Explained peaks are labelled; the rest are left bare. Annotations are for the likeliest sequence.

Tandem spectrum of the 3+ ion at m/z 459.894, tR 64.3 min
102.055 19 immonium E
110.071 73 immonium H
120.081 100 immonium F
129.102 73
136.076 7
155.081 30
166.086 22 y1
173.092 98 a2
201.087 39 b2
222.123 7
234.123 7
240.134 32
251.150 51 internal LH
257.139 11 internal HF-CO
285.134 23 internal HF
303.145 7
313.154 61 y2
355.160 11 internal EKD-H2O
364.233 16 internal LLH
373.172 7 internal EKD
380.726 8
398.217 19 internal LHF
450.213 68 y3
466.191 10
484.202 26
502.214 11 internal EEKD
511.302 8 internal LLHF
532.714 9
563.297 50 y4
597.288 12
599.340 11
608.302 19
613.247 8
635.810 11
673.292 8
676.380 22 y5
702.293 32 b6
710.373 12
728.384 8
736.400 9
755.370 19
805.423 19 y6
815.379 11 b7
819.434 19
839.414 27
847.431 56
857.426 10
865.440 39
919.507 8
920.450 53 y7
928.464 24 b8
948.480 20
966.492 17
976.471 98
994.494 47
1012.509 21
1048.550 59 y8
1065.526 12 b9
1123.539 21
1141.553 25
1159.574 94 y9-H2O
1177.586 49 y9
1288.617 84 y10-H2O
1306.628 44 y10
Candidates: {"AEEKDELLHFF": 0.99}
Molecular formula: C64H92N14O20
Theoretical neutral mass: 1376.6612 Da
Bond coverage: 10 of 10
Measured neutral mass: 1376.660 Da

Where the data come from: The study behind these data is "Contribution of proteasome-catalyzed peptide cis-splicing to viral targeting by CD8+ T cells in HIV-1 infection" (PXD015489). Taxonomy: Homo sapiens. Sample conditions: strain: C8166; material: T cell line cells; treatment: uninfected; extract: HLA class I-bound peptides (W6/32 immunoprecipitation). The peptides under study were measured in the absence of a protease digestion step. The measurements were made on Orbitrap Fusion Lumos.